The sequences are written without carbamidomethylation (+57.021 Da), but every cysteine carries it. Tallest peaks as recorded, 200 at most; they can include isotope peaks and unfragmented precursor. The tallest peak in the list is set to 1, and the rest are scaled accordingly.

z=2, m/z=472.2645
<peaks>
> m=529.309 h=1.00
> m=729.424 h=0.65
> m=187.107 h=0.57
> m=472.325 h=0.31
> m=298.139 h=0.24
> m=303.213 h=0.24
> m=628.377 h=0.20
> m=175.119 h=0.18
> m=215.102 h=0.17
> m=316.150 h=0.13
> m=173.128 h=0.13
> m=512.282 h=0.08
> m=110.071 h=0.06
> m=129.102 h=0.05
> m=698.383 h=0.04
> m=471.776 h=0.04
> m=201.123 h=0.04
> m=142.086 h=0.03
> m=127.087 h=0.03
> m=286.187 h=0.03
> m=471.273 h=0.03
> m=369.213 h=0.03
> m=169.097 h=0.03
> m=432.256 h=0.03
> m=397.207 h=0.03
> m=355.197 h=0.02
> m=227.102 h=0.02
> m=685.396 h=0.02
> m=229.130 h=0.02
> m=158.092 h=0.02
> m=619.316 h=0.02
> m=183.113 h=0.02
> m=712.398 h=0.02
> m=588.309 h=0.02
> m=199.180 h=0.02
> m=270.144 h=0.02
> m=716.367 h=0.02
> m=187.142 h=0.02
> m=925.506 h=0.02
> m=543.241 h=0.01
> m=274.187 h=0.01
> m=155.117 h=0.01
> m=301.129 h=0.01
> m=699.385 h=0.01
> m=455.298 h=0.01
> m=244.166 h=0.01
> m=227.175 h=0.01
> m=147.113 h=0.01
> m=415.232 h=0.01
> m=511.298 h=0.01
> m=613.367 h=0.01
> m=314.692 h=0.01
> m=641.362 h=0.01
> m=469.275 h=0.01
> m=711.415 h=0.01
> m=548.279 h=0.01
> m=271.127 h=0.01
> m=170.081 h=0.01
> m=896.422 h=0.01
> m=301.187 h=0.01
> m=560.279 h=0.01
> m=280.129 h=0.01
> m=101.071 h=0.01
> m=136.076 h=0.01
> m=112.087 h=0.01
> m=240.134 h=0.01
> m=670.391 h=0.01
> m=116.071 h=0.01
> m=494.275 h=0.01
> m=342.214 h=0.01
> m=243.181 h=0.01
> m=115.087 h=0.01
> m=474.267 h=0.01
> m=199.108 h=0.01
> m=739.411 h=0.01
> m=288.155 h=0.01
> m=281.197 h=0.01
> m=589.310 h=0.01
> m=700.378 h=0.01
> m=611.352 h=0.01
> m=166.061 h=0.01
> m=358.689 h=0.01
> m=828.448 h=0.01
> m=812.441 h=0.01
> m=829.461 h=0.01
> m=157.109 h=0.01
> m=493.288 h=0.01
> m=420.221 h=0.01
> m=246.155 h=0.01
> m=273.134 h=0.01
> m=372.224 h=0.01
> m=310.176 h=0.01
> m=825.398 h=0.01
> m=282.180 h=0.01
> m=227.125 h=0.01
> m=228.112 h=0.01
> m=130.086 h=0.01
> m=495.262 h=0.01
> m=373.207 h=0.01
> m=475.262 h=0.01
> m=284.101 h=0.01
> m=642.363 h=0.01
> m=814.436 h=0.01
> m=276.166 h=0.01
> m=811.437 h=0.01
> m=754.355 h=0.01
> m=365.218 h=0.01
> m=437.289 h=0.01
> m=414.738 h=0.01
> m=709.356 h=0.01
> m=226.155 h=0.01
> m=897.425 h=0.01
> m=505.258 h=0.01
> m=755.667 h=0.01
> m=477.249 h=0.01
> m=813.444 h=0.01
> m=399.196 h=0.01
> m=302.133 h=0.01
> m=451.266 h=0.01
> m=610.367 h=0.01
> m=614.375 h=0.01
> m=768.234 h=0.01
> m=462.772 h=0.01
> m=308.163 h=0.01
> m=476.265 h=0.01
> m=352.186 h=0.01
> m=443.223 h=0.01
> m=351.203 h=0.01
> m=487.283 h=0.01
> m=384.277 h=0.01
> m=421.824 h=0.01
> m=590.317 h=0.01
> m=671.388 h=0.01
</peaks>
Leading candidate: DVTVPEKR
Confidence in the match: 0.99
Chemical formula: C40H70N12O14 | Error: +1.1 ppm | Share of listed intensity explained: 74% | Bonds covered: 6 of 7 | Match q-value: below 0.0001 | From protein: Titin (Ttn, A2ASS6) | Position in protein: 13283-13290 | Protein's organism: Mus musculus | Precursor neutral mass: 942.514 Da | Residues whose order the peaks leave open: D1-V2
Fragment assignments: 112.087 -> imm(R-NH3); 157.109 -> y1-H2O; 158.092 -> y1-NH3; 173.128 -> internal VT-CO; 175.119 -> y1; 183.113 -> internal VT-H2O; 187.107 -> a2; 199.108 -> internal PE-CO; 201.123 -> internal VT; 215.102 -> b2; 227.102 -> internal PE; 286.187 -> y2-NH3; 288.155 -> a3; 298.139 -> b3-H2O; 303.213 -> y2; 314.692 -> y5^2; 316.150 -> b3; 355.197 -> internal PEK; 365.218 -> y6^2; 397.207 -> b4-H2O; 415.232 -> y3-NH3; 432.256 -> y3; 511.298 -> y4-H2O; 512.282 -> y4-NH3; 529.309 -> y4; 610.367 -> y5-H2O; 611.352 -> y5-NH3; 628.377 -> y5; 711.415 -> y6-H2O; 712.398 -> y6-NH3; 729.424 -> y6

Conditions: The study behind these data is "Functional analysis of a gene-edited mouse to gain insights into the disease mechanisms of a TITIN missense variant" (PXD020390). Species sampled: Mus musculus. Conditions of this sample: material: heart. The proteins were cleaved with trypsin. Measured on Q Exactive.